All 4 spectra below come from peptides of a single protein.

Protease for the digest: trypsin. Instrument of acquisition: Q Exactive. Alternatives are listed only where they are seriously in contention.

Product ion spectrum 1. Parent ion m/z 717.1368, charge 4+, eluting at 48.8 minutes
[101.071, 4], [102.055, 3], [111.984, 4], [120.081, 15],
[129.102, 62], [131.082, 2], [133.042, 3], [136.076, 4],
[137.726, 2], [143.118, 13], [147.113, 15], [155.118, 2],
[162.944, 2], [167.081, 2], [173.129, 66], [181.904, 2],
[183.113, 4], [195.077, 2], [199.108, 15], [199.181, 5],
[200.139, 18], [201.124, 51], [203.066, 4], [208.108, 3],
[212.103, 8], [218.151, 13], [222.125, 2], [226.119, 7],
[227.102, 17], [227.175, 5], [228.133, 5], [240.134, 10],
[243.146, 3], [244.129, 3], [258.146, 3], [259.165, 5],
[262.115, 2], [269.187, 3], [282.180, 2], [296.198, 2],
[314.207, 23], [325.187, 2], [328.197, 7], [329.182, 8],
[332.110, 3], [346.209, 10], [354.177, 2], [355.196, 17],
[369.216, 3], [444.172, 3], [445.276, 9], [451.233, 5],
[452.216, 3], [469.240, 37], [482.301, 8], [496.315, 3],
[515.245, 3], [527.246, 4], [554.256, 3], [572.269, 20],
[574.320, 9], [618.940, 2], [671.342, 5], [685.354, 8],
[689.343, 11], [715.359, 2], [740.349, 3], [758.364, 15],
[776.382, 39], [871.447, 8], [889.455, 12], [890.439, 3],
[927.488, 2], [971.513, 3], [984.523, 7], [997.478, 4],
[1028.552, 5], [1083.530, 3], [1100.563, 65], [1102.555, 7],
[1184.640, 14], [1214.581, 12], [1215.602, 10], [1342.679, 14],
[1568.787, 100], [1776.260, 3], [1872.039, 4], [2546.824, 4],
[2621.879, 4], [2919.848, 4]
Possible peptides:
1) SLLLSVKDDGVGIPEKNPNLSDEVQAK | almost certain
Annotated peaks:
101.07,immonium Q
102.06,immonium E
129.10,y1-H2O
147.11,y1
173.13,a2
183.11,b2-H2O
199.11,internal PE-CO
199.18,internal LL-CO
200.14,y2-H2O
201.12,b2
203.07,internal SD
212.10,internal NP
218.15,y2
227.10,internal PE
227.18,internal LL
228.13,internal NL
240.13,internal EK-H2O
243.15,internal KN
244.13,internal KD
258.15,internal EK
296.20,b3-H2O
314.21,b3
325.19,internal PNL
328.20,y3-H2O
329.18,y3-NH3
332.11,internal SDE
346.21,y3
355.20,internal PEK
445.28,y4
469.24,internal PEKN
496.32,b5-H2O
527.25,internal PNLSD
574.32,y5
671.34,y6-H2O
689.34,y6
758.36,y7-H2O
776.38,y7
871.45,y8-H2O
889.46,y8
1028.55,b10
1083.53,y10-NH3
1100.56,y10
1184.64,b12
1214.58,y11
1342.68,y12
1568.79,y14

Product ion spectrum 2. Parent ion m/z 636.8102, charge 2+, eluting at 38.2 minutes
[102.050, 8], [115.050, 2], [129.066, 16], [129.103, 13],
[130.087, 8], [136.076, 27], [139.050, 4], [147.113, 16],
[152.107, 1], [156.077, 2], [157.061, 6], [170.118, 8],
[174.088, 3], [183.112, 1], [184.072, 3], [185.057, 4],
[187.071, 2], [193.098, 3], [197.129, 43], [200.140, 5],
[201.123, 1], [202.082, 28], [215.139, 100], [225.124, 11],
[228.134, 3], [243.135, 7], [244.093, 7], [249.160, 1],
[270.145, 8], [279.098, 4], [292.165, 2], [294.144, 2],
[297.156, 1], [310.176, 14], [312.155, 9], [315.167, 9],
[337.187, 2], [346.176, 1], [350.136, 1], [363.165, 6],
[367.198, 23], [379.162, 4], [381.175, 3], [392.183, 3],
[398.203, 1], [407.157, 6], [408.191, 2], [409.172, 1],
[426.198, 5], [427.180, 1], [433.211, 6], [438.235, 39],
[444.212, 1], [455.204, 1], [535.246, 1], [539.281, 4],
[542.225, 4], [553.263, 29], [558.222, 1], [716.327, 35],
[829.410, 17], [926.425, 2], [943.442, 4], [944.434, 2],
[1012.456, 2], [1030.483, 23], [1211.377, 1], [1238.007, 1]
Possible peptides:
1) EISNLYDAGYK | almost certain
Annotated peaks:
129.07,internal AG
129.10,y1-H2O
130.09,y1-NH3
136.08,immonium Y
147.11,y1
174.09,internal SN-CO
183.11,internal IS-H2O
184.07,internal SN-H2O
187.07,internal DA
200.14,internal NL-CO
201.12,internal IS
202.08,internal SN
215.14,a2
225.12,b2-H2O
228.13,internal NL
243.14,b2
244.09,internal DAG
279.10,internal YD
292.17,y2-H2O
297.16,internal ISN-H2O
310.18,y2
312.16,b3-H2O
315.17,internal ISN
350.14,internal YDA
367.20,y3
392.18,internal LYD
407.16,internal YDAG
426.20,b4-H2O
427.18,b4-NH3
438.24,y4
444.21,b4
535.25,y5-H2O
539.28,b5-H2O
553.26,y5
716.33,y6
829.41,y7
926.43,y8-NH3
1030.48,y9

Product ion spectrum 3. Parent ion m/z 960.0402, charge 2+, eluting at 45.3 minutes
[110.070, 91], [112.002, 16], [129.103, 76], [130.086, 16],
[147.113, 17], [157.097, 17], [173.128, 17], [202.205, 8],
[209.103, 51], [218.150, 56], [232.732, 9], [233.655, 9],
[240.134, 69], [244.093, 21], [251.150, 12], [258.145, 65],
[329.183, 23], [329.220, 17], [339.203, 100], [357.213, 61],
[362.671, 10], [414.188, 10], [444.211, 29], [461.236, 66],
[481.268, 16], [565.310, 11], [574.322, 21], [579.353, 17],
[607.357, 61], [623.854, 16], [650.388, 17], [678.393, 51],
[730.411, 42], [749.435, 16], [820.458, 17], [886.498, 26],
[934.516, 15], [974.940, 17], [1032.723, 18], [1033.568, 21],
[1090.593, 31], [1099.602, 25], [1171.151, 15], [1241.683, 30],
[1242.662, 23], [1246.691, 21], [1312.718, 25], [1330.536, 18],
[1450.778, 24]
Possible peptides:
1) GVTVIHAAAGGVGVGVINEAK | almost certain
Annotated peaks:
110.07,immonium H
129.10,a2
130.09,y1-NH3
147.11,y1
157.10,b2
209.10,internal HA
218.15,y2
240.13,b3-H2O
244.09,internal NE
251.15,internal IH
258.15,b3
329.18,y3-H2O
329.22,a4
339.20,b4-H2O
357.21,b4
444.21,y4-NH3
461.24,y4
574.32,y5
607.36,b6
623.85,b15(2+)
678.39,b7
730.41,y7
749.44,b8
820.46,b9
886.50,y9
934.52,b11
1033.57,b12
1090.59,b13
1099.60,y12
1241.68,y14
1246.69,b15
1312.72,y15

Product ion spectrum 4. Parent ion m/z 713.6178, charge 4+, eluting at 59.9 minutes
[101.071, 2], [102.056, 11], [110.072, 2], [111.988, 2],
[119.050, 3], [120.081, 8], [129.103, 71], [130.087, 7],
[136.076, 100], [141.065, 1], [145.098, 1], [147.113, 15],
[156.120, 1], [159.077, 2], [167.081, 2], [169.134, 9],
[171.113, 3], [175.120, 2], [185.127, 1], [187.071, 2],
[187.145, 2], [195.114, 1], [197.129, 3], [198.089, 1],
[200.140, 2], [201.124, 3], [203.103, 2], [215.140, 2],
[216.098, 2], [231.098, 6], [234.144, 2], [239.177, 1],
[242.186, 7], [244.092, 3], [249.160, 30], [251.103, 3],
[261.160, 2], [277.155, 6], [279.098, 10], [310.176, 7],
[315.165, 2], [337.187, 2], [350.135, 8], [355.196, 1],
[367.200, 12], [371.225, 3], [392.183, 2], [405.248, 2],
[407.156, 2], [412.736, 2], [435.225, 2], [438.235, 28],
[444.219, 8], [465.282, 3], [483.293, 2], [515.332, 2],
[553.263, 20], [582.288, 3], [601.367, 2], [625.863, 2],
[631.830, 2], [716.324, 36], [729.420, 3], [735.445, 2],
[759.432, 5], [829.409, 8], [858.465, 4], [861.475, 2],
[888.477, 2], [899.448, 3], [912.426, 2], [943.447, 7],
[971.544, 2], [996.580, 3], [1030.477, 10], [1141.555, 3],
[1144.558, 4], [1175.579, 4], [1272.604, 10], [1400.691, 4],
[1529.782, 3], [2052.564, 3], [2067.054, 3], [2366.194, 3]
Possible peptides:
1) YLKPVGTTEADYIKEISNLYDAGYK | almost certain
Annotated peaks:
102.06,immonium E
129.10,y1-H2O
130.09,y1-NH3
136.08,immonium Y
141.07,internal GT-H2O
147.11,y1
159.08,internal GT
169.13,internal PV-CO
187.07,internal AD
197.13,internal PV
201.12,internal IS
203.10,internal TT
231.10,internal TE
242.19,internal LK
244.09,internal DAG
249.16,a2
251.10,internal DY-CO
277.16,b2
279.10,internal DY
310.18,y2
315.17,internal ISN
350.14,internal ADY
355.20,internal PVGT
367.20,y3
371.23,b7-H2O(2+)
392.18,internal DYI
405.25,b3
407.16,internal YDAG
438.24,y4
553.26,y5
601.37,b5
716.32,y6
759.43,b7
829.41,y7
943.45,y8
1030.48,y9
1175.58,b11
1272.60,y11
1400.69,y12

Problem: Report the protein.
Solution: Membrane lipoprotein TmpC (TPE_1411, S6A3W3, Treponema pedis).

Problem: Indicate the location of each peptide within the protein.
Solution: YLKPVGTTEADYIKEISNLYDAGYK (67-91), EISNLYDAGYK (81-91), GVTVIHAAAGGVGVGVINEAK (227-247), SLLLSVKDDGVGIPEKNPNLSDEVQAK (307-333).

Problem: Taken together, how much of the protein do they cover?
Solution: Out of 357 residues, 73; that is 20%.